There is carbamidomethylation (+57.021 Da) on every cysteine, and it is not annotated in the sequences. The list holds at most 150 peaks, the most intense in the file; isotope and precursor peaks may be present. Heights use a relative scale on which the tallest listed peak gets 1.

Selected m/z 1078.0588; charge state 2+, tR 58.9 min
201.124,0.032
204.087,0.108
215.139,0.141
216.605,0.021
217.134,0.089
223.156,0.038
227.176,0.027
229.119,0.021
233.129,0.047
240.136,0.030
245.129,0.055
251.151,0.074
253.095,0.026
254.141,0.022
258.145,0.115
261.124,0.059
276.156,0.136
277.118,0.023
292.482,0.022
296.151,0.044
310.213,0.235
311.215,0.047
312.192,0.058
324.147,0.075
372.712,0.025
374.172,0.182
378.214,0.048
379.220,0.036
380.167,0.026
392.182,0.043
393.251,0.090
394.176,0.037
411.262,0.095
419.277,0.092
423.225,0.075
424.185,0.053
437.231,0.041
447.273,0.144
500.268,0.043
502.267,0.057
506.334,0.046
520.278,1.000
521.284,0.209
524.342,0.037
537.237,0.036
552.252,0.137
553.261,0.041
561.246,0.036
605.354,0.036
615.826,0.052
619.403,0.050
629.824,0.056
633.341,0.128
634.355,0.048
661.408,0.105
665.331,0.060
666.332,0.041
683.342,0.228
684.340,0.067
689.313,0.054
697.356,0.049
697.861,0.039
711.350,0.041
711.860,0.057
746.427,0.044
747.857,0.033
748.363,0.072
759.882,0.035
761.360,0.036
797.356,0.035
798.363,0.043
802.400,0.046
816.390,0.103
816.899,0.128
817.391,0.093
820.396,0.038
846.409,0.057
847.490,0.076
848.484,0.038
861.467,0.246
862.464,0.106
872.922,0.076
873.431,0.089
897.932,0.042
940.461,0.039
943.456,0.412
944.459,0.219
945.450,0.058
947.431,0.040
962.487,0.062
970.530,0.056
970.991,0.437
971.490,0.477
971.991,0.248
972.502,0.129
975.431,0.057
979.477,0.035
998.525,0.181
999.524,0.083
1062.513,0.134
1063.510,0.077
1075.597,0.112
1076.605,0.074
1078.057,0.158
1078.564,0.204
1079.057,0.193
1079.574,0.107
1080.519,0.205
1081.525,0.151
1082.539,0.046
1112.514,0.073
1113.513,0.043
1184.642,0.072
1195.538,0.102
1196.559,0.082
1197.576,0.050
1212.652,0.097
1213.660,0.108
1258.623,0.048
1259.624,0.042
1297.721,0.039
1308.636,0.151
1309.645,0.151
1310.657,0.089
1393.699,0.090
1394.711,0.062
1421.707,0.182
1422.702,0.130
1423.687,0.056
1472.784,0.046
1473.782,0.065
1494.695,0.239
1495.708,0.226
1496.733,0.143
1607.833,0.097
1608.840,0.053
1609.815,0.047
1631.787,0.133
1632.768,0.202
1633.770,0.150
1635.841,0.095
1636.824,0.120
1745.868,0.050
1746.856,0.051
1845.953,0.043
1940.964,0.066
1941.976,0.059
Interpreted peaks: y2 +EK 276.16; y3 +F 423.23; y4 +P 520.28; y5 +Y 683.34; y6 +Y 846.41; y7 +P 943.46; y8 +H 1080.52; y9 +D 1195.54; y10 +I 1308.64; y11 +W 1494.70; y11^2 747.86; y12 +H 1631.79; y12^2 816.39; y13^2 +L 872.92; y15 +PV 1940.96; y15^2 970.99; b2 +TI 215.14; b3 +P 312.19; b4 +V 411.26; b5 +L 524.34; b6 +H 661.41; b7 +W 847.49; b9 +ID 1075.60; b10 +H 1212.65; b12 +PY 1472.78; b13 +Y 1635.84; y2-H2O 258.15; y4-H2O 502.27; y5-H2O 665.33; y8-H2O 1062.51; y15-NH3^2 962.49; b4-H2O 393.25; b5-H2O 506.33; a13 1607.83; parent^2 1078.06; internal ID-CO 201.12; internal PF-CO 217.13; internal LH-CO 223.16; internal ID 229.12; internal PY-CO 233.13; internal PF 245.13; internal LH 251.15; internal DH 253.10; internal PY 261.12; internal FE 277.12; internal HW-CO 296.15; internal IPV 310.21; internal HW 324.15; internal PFE 374.17; internal PYY 424.19; internal LHW 437.23; internal PVLH 447.27; internal YPFE 537.24; internal HPYY 561.25; internal PYYPFE 797.36; internal IPV iso1 311.22; y4 iso1 521.28; y5-H2O iso1 666.33; y5 iso1 684.34; y12^2 iso1 816.90; y13^2 iso1 873.43; y7 iso1 944.46; y15^2 iso1 971.49; y15^2 iso2 971.99; y8-H2O iso1 1063.51; b9 iso1 1076.61; parent^2 iso1 1078.56; parent^2 iso2 1079.06; y8 iso1 1081.53; b10 iso1 1213.66; y10 iso1 1309.65; y10 iso2 1310.66; b12 iso1 1473.78; y11 iso1 1495.71; a13 iso1 1608.84; y15 iso1 1941.98
Sequences that fit:
1. TIPVLHWIDHPYYPFEK, probability 0.99
Chemical formula: C107H147N23O25
Monoisotopic mass: 2154.0938 Da
Precursor mass error: +4.3 ppm
Matched intensity: 66%
Bond coverage: 14 of 16
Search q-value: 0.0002
Precursor neutral mass: 2154.103 Da
Residues the ladder does not order: T1-I2, E16-K17

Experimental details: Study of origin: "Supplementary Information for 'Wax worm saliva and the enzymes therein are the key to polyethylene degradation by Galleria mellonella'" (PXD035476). This one is from Galleria mellonella. Experimental condition: material: saliva; time: larva; medium: beeswax. Protease: trypsin. The spectra were recorded on Q Exactive HF.